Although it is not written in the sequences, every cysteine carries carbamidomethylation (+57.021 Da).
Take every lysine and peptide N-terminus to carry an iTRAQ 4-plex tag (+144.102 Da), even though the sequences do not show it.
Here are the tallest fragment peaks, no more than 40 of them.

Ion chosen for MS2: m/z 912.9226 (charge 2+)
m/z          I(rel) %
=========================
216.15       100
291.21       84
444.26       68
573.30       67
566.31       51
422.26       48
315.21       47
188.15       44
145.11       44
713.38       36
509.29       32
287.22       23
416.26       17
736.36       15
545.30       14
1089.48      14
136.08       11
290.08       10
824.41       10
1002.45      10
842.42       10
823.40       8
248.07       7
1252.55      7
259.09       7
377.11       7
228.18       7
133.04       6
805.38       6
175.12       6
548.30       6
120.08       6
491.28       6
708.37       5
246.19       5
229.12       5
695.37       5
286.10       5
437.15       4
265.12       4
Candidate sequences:
1. AVEEYSCEFGSMK | 99%
Calculated mass: 1823.8314 Da | Precursor mass error: -0.4 ppm | Intensity explained: 97% | Backbone bonds with an ion: 12 of 12 | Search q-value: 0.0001 | Organism: Mus musculus | Peptide ends: one end was not made by the enzyme | Order not shown by the fragments: none
Peak identities: 291.21 y1, 422.26 y2, 509.29 y3, 566.31 y4, 713.38 y5, 842.42 y6, 1002.45 y7, 1089.48 y8, 1252.55 y9, 216.15 b1, 315.21 b2, 444.26 b3, 573.30 b4, 736.36 b5, 823.40 b6, 491.28 y3-18, 548.30 y4-18, 695.37 y5-18, 824.41 y6-18, 805.38 b6-18, 188.15 a1, 287.22 a2, 416.26 a3, 545.30 a4, 708.37 a5, 229.12 internal VE, 248.07 internal SC, 259.09 internal EE, 290.08 internal CE, 377.11 internal SCE, 437.15 internal CEF, 120.08 imm. F, 133.04 imm. C(cam), 136.08 imm. Y, 145.11 whole tag

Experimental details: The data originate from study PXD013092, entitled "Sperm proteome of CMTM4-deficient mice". The sample was prepared from Mus musculus. Sample conditions: material: sperm; itraq mix: Cmtm4 knockout and wild type. The digest was prepared with trypsin. The mass spectrometer was Q Exactive.